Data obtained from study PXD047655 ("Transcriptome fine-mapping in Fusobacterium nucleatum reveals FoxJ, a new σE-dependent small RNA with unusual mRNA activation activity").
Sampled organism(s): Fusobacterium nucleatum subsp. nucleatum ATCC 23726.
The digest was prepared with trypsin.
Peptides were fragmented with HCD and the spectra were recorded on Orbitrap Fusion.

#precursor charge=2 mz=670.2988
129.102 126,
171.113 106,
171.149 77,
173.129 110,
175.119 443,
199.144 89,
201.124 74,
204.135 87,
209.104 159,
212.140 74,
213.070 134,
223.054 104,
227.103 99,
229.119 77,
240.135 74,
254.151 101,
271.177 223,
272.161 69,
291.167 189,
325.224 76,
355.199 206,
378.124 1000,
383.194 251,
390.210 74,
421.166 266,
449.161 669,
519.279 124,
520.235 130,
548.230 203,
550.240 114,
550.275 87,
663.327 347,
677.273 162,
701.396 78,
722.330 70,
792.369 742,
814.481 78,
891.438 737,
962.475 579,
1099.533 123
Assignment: C(+39.99)PHAVELC(+57.02)SQR, probability 0.75
Ion assignments: 378.124 (b3); 792.369 (y6); 891.438 (y7); 449.161 (b4); 962.475 (y8); 175.119 (y1); 663.327 (y5); 421.166 (a4); 548.230 (b5); 677.273 (b6); 209.104 (internal HA); 213.070 (a2); 520.235 (a5); 1099.533 (y9); 550.240 (y4); 171.113 (internal AV); 223.054 (b2-H2O); 550.275 (y9²⁺); 229.119 (internal VE); 390.210 (y3); 201.124 (internal VE-CO)